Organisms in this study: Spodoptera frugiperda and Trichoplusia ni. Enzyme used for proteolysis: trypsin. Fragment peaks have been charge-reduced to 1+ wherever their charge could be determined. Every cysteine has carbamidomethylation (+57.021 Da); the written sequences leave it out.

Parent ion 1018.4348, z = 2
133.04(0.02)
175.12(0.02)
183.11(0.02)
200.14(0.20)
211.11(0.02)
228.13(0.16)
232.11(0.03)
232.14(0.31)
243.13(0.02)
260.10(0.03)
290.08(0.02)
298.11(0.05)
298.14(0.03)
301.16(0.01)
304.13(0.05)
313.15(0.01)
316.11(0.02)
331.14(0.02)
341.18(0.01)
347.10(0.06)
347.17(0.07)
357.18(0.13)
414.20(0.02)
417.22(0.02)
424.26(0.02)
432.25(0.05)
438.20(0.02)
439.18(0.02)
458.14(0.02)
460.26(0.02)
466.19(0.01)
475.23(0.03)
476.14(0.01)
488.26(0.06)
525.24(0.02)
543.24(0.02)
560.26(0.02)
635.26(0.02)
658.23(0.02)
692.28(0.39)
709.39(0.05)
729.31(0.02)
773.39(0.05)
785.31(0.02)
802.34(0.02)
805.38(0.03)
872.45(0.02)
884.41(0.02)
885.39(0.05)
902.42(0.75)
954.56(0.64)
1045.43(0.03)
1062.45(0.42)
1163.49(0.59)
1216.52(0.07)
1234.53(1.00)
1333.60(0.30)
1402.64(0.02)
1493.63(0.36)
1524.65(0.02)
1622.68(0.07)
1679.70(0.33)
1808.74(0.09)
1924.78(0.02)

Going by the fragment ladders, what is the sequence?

Precursor m/z = 1018.4348, charge = 2+, neutral mass = 2034.855 Da.

y series from the C-terminal end, starting value H2O + H+ (19.018):
y1 175.12: +156.10 = R
y2 232.14: +57.02 = G
y3 347.17: +115.03 = maybe D
y4 475.23: +128.06 = Q
y5 635.26: +160.03 = C(+57.02)
y6 692.28: +57.02 = G
y7 805.38: +113.10 = L/I
y8 902.42: +97.04 = P
y9 1062.45: +160.03 = C(+57.02)
y10 1163.49: +101.04 = T
y11 1234.53: +71.04 = A
y12 1333.60: +99.07 = V
y13 1493.63: +160.03 = C(+57.02)
y14 1622.68: +129.05 = E
y15 1679.70: +57.02 = G
y16 1808.74: +129.04 = E
Interval from the last y ion to the full peptide (MH+): 227.12 = a gap that may be A + R, or L/I + N, or Q + V (this step gives no order)

b series, reading in from the N-terminus, initial value a proton (1.007):
b2 228.13: +227.12 = a gap that may be A + R, or L/I + N, or Q + V (this step gives no order)
b3 357.18: +129.05 = E
b4 414.20: +57.02 = G
b5 543.24: +129.04 = E
b7 802.34: +259.10 = a gap that may be C(+57.02) + V, or M + Q (this step gives no order)

These singly charged ions give only part of the sequence: [gap 227.12]EGECVATCPLGCQ[gap 115.03]GR. Mass does not tell L from I, so L stands for either.

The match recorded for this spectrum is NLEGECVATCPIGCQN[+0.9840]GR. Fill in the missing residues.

- NL: calculated 227.127, observed 227.12
- N[+0.9840]: calculated 115.027, observed 115.03
The whole peptide comes to 2034.856 Da, against 2034.855 measured.

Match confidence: 99%
Assigned peaks: 133.04 -> immonium C(cam), 175.12 -> y1, 200.14 -> a2, 211.11 -> b2-NH3, 228.13 -> b2, 232.14 -> y2, 243.13 -> int. LE, 260.10 -> int. CV, 290.08 -> int. EC, 298.11 -> int. EGE-H2O, 316.11 -> int. EGE, 331.14 -> int. CVA, 347.10 -> int. GEC, 347.17 -> y3, 357.18 -> b3, 414.20 -> b4, 475.23 -> y4, 476.14 -> int. EGEC, 525.24 -> b5-H2O, 543.24 -> b5, 635.26 -> y5, 692.28 -> y6, 785.31 -> b7-NH3, 802.34 -> b7, 805.38 -> y7, 885.39 -> y8-NH3, 902.42 -> y8, 1045.43 -> y9-NH3, 1062.45 -> y9, 1163.49 -> y10, 1216.52 -> y11-H2O, 1234.53 -> y11, 1333.60 -> y12, 1493.63 -> y13, 1622.68 -> y14, 1679.70 -> y15, 1808.74 -> y16